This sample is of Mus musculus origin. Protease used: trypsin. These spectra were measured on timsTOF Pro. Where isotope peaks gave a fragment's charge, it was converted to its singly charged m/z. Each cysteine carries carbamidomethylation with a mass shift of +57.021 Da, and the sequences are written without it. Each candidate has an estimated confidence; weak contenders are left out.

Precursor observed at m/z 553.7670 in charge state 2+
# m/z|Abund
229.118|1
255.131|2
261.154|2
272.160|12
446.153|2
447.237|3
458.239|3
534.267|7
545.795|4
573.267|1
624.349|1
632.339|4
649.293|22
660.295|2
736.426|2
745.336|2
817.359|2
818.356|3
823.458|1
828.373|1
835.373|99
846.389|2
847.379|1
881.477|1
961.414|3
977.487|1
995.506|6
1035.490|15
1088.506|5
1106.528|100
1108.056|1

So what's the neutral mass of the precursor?
1105.519 Da [(m/z − 1.00728) × 2].

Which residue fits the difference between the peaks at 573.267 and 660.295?
Subtraction gives 87.028, which matches the residue mass of serine (S) (87.032).

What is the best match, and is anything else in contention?
AK[+72.0211]WDSWNK [90%]

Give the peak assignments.
b2-NH3+ 255.13; y2+ 261.15; b2+ 272.16; y3+ 447.24; b3+ 458.24; y4+ 534.27; b4+ 573.27; y5+ 649.29; b5+ 660.30; y6-H2O+ 817.36; b6-H2O+ 828.37; y6+ 835.37; y7+ 1035.49; prec+ 1106.53